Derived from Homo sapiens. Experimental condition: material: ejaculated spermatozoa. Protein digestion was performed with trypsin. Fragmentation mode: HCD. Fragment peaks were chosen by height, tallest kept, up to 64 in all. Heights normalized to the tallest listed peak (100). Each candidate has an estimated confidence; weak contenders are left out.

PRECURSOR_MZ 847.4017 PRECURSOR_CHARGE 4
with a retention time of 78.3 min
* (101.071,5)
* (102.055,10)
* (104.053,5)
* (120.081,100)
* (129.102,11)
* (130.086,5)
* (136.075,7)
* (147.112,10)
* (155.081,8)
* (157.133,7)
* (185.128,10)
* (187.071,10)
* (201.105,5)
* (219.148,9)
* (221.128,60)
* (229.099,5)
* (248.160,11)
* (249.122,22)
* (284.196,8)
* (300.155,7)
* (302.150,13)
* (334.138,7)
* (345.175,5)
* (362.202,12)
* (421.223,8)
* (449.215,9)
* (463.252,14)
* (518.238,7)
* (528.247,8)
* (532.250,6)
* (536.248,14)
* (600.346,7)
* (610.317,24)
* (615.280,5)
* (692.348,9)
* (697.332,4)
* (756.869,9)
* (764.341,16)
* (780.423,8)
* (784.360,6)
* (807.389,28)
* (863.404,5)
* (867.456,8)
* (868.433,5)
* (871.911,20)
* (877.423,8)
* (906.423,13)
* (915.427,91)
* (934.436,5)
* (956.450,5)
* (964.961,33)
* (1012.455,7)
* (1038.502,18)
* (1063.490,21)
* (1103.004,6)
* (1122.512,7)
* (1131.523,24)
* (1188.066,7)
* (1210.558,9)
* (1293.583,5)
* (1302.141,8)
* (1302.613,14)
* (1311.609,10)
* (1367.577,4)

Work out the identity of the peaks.
102.055 E immonium; 104.053 M immonium; 120.081 F immonium; 129.102 y1-H2O; 130.086 y1-NH3; 147.112 y1; 155.081 int(PG); 187.071 int(GE); 201.105 int(PM-CO); 221.128 a2; 229.099 int(PM); 248.160 y2; 249.122 b2; 300.155 int(LGE); 302.150 int(FPG); 334.138 int(GEF); 345.175 y3-NH3; 362.202 y3; 449.215 int(FPGF); 463.252 y4; 528.247 int(PMLGE); 532.250 b5-H2O; 536.248 int(PGFFS); 610.317 y5; 692.348 y13 2+; 697.332 b6; 756.869 y14 2+; 780.423 y7; 784.360 b7; 807.389 y15 2+; 863.404 b8-H2O; 867.456 y8; 871.911 y16 2+; 906.423 y17-H2O 2+; 915.427 y17 2+; 956.450 y18-NH3 2+; 964.961 y18 2+; 1012.455 b9; 1038.502 y19 2+; 1103.004 y20 2+; 1122.512 y21-H2O 2+; 1131.523 y21 2+; 1188.066 y22 2+; 1293.583 b12-H2O; 1311.609 b12

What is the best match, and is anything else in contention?
TFPGFFSPMLGEFVSETESRGSESGIFTNTK
Probability correct: 0.99

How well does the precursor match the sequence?
The calculated m/z is 847.4026, so the error is -1.1 ppm.

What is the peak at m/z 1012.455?
m/z 1012.455 represents b9, namely the first 9 residues (TFPGFFSPM), charge 1+.

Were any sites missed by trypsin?
Number missed: 1, directly after R20.

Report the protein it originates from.
Fibrinogen alpha chain (FGA, P02671), residues 528 to 558.